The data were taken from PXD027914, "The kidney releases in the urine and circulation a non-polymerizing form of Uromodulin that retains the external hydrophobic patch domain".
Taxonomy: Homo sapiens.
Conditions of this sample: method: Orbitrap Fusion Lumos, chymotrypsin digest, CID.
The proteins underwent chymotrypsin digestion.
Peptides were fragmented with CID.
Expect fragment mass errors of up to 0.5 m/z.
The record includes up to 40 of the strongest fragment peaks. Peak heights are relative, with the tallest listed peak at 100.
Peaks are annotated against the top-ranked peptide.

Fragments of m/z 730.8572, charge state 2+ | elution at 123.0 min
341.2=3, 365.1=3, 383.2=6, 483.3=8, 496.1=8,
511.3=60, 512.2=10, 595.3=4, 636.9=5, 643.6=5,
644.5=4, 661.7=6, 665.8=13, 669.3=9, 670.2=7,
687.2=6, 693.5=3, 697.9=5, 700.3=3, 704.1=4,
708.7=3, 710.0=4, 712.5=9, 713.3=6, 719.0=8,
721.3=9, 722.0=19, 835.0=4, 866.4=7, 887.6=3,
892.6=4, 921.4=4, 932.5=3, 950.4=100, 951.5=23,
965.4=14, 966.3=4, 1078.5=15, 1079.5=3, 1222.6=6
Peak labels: 383.2 (y(4)); 496.1 (y(5)); 595.3 (y(6)); 950.4 (y(9)); 511.3 (b(5)); 866.4 (b(8)); 965.4 (b(9)); 1078.5 (b(10)); 1222.6 (b(12)); 365.1 (y(4)-H2O); 932.5 (y(9)-H2O); 483.3 (a(5)); 722.0 (parent-H2O^2); 512.2 (b(5) iso1); 951.5 (y(9) iso1); 966.3 (b(9) iso1); 1079.5 (b(10) iso1)
Sequence: VAPGWPEEVLGSGY
Probability correct: 0.90
Other candidates: -
Modified residues: none
Chemical formula: C68H97N15O21
Explained intensity: 70%
Bonds covered: 5 of 13
From protein: Protein FAM151A (FAM151A, Q8WW52)
Neutral mass: 1459.700 Da
Termini: one end was not made by the enzyme